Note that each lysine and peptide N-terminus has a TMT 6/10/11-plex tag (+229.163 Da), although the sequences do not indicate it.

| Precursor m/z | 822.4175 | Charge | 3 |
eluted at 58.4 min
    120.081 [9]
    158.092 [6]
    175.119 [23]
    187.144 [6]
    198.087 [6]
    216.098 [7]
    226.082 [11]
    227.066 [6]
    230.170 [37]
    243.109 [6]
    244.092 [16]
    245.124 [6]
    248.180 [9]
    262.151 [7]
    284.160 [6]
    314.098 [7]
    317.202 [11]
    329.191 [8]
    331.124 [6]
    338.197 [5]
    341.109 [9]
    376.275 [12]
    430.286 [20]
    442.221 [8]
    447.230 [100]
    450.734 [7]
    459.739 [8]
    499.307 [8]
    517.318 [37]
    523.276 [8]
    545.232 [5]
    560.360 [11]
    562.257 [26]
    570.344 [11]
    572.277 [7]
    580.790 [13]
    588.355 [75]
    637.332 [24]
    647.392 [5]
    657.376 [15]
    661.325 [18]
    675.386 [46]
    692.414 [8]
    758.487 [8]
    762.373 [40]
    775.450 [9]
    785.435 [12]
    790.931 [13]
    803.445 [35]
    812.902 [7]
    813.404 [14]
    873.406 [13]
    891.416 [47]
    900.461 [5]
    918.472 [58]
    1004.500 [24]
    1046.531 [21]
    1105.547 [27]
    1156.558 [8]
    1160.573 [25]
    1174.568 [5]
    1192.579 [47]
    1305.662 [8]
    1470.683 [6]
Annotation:
* 158.092 = y1-NH3
* 175.119 = y1
* 198.087 = SQ-H2O internal
* 216.098 = SQ internal
* 230.170 = intact tag
* 243.109 = QN internal
* 244.092 = QD internal
* 245.124 = y2-NH3
* 262.151 = y2
* 317.202 = b1
* 331.124 = SQD internal
* 430.286 = b2
* 447.230 = y4
* 499.307 = b3-H2O
* 517.318 = b3
* 545.232 = y5-NH3
* 560.360 = a4
* 562.257 = y5
* 570.344 = b4-H2O
* 588.355 = b4
* 647.392 = a5
* 657.376 = b5-H2O
* 661.325 = y6
* 675.386 = b5
* 762.373 = y7
* 775.450 = a6
* 785.435 = b6-H2O
* 803.445 = b6
* 873.406 = y8-H2O
* 891.416 = y8
* 900.461 = b7-H2O
* 918.472 = b7
* 1004.500 = y9
* 1046.531 = b8
* 1105.547 = y10
* 1160.573 = b9
* 1174.568 = y11-H2O
* 1192.579 = y11
* 1305.662 = y12
Candidate: SLSASQDQNLSTLETVDGQSR
Probability: 99%
Other possibilities: none
Bond coverage: 19 of 20 | Protein: DENN domain-containing protein Crag (Crag, Q9W3D3) | Location: 898-918 | Organism: Drosophila melanogaster | Precursor neutral mass: 2464.231 Da

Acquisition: The sample under study is from Drosophila melanogaster. Experimental condition: run type: fraction series; strain: w1118; material: thorax (skeletal muscle), male; mixed conditions: age 1 week and 8 weeks; fraction: 7. Enzyme used for proteolysis: trypsin. Fragment spectra were generated by HCD and measured on Orbitrap Fusion.